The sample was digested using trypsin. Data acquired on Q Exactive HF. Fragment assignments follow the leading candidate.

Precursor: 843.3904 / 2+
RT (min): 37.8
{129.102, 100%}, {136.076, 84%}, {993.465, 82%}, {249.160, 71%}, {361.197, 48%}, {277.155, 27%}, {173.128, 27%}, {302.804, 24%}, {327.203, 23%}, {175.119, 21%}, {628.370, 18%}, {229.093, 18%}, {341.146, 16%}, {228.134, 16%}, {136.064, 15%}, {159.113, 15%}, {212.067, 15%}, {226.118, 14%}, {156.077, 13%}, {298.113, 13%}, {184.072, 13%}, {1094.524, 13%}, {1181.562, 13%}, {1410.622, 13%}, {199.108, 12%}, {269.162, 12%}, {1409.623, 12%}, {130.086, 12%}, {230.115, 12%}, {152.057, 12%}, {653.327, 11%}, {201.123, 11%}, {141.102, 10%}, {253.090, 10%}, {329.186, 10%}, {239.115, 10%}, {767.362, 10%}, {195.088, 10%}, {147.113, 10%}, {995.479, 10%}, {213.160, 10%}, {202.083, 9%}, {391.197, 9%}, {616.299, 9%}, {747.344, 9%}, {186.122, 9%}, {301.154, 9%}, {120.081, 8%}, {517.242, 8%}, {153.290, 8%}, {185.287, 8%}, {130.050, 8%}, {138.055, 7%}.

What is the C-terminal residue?
E = glutamate.

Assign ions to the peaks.
y_5 653.327, y_6 767.362, y_8 993.465, y_9 1094.524, y_10 1181.562, y_12 1409.623, b_2 277.155, b_3 391.197, y_1-18 130.050, a_2 249.160, int PEN 341.146, int PENSYR 747.344, Imm-Y 136.076, y_12 isotope 1410.622

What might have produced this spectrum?
YINNSTPENSYRVE - firm

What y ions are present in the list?
y5, y6, y8, y9, y10 and y12.

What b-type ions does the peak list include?
b2 and b3.